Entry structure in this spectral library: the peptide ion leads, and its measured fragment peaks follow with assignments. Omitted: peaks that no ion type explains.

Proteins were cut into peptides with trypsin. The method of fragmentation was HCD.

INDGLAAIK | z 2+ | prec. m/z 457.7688
147.112;29 (y1)
228.134;40 (b2)
260.197;27 (y2)
331.234;26 (y3)
402.272;39 (y4)
572.375;43 (y6)
687.405;62 (y7)
784.425;30 (y8-17)
801.445;100 (y8)
Reliability: 99%

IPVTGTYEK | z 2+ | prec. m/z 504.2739
147.113;11 (y1)
169.133;54 (internal-PV-28)
183.149;10 (a2)
197.128;25 (internal-PV)
201.123;2 (internal-VT)
211.144;13 (b2)
242.113;2 (internal-TGT-18)
258.145;6 (y2-18)
260.124;2 (internal-TGT)
276.156;7 (y2)
293.114;5 (internal-YE)
298.176;3 (internal-PVT)
438.725;11 (y8-18^2)
439.224;16 (y3)
447.732;44 (y8^2)
456.245;4 (internal-PVTGT)
540.269;3 (y4)
597.286;17 (y5)
680.324;7 (y6-18)
698.335;100 (y6)
779.391;3 (y7-18)
797.404;48 (y7)
894.454;31 (y8)
Reliability: 99%

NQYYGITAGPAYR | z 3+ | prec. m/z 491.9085
145.097;13 (internal-TA-28)
155.081;7 (internal-GP)
173.092;19 (internal-TA)
175.119;20 (y1)
226.081;11 (b2-17)
226.118;6 (internal-AGP)
243.109;19 (b2)
253.639;35 (y4^2)
282.150;8 (y5^2)
299.138;9 (internal-YY-28)
321.156;8 (y2-17)
327.134;5 (internal-YY)
338.181;11 (y2)
384.155;8 (internal-YYG)
406.170;24 (b3)
409.218;27 (y3)
489.249;7 (y4-17)
506.271;59 (y4)
546.270;6 (y5-17)
563.293;100 (y5)
569.234;5 (b4)
609.225;9 (b5-17)
626.257;21 (b5)
634.328;60 (y6)
735.376;33 (y7)
Reliability: 99%

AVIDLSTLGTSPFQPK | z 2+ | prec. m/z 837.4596
143.118;24 (a2)
171.113;38 (b2)
201.123;12 (internal-LS)
226.156;7 (y2-18)
229.117;19 (internal-ID)
244.166;43 (y2)
245.128;7 (internal-PF)
284.197;12 (b3)
328.187;9 (internal-VID)
342.203;10 (internal-IDL)
354.214;10 (y3-18)
355.199;11 (y3-17)
372.225;9 (y3)
373.186;30 (internal-PFQ)
399.225;47 (b4)
460.221;10 (internal-SPFQ)
484.315;7 (a5)
512.313;16 (b5)
616.345;51 (y5)
682.376;10 (b7-18)
703.375;24 (y6)
804.418;14 (y7)
843.441;9 (y8-18)
861.445;100 (y8)
974.528;31 (y9)
1075.576;31 (y10)
1162.609;56 (y11)
1275.683;13 (y12)
1390.708;14 (y13)
Reliability: 99%

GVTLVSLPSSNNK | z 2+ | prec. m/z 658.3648
147.112;9 (y1)
157.097;9 (b2)
187.144;10 (internal-TL-28)
201.123;4 (internal-VT)
215.138;16 (internal-TL)
240.134;39 (b3-18)
258.144;33 (b3)
353.217;22 (b4-18)
371.230;13 (b4)
375.198;8 (y3)
462.232;9 (y4)
628.309;5 (y6-18)
629.285;18 (y6-17)
646.314;100 (y6)
759.402;17 (y7)
846.430;45 (y8)
923.507;4 (b10-18)
945.496;31 (y9)
Reliability: 99%